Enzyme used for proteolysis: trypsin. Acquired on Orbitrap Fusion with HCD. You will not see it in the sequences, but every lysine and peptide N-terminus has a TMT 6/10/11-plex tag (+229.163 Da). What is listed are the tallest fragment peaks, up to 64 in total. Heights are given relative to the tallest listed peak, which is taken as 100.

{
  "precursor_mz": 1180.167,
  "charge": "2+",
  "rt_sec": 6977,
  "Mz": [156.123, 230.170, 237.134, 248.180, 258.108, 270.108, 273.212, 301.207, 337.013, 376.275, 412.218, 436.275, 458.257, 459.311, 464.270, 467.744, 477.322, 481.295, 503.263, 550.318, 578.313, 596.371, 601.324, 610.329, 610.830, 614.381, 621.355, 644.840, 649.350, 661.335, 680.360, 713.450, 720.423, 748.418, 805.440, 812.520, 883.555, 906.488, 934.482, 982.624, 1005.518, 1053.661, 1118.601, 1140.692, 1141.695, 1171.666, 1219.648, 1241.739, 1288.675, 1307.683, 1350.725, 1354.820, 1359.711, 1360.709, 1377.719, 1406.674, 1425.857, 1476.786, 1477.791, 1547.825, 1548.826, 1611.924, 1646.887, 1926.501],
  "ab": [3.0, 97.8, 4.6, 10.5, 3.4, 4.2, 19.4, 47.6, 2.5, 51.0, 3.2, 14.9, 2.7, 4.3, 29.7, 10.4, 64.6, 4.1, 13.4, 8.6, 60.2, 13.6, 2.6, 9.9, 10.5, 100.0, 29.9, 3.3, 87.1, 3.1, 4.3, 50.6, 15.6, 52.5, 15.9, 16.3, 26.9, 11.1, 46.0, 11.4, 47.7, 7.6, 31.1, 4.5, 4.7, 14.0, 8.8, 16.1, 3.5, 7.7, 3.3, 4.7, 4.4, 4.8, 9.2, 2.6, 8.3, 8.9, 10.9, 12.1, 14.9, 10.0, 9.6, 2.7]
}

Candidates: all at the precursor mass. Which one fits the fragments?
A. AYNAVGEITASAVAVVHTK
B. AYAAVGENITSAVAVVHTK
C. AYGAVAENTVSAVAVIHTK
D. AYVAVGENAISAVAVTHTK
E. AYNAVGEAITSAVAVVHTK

The answer is E.

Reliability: 0.99
Peak annotations: 230.170 = whole tag | 237.134 = internal VH | 258.108 = internal GEA | 273.212 = a1 | 301.207 = b1 | 376.275 = y1 | 436.275 = a2 | 459.311 = y2-H2O | 464.270 = b2 | 477.322 = y2 | 550.318 = a3 | 578.313 = b3 | 596.371 = y3-H2O | 614.381 = y3 | 621.355 = a4 | 649.350 = b4 | 713.450 = y4 | 720.423 = a5 | 748.418 = b5 | 805.440 = b6 | 812.520 = y5 | 883.555 = y6 | 906.488 = a7 | 934.482 = b7 | 982.624 = y7 | 1005.518 = b8 | 1053.661 = y8 | 1118.601 = b9 | 1140.692 = y9 | 1141.695 = y9 isotope | 1171.666 = p-NH3 2+ | 1219.648 = b10 | 1241.739 = y10 | 1288.675 = b11-H2O | 1354.820 = y11 | 1359.711 = b12-H2O | 1360.709 = b12-H2O isotope | 1377.719 = b12 | 1425.857 = y12 | 1476.786 = b13 | 1477.791 = b13 isotope | 1547.825 = b14 | 1548.826 = b14 isotope | 1611.924 = y14 | 1646.887 = b15